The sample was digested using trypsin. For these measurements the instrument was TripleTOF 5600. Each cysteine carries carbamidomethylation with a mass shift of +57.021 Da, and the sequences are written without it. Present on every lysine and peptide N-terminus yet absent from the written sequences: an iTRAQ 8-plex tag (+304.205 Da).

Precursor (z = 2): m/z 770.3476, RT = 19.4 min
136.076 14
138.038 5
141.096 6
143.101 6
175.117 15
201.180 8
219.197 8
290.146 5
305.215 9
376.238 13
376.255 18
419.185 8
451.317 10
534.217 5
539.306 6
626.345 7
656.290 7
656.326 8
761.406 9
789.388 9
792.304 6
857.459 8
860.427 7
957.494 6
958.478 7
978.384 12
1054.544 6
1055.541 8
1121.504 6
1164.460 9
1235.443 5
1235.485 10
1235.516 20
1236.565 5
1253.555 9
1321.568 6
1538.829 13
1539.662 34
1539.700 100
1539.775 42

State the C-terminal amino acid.
Arginine, written R.

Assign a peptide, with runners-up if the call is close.
AWWEEDEDR (prob. 0.99)

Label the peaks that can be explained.
precursor = 1539.700, b1 = 376.255, y1 = 175.117, y7 = 978.384, y8 = 1164.460, intact tag = 305.215, y3 = 419.185, y6 = 792.304, b6 = 1121.504, y4 = 534.217, y2 = 290.146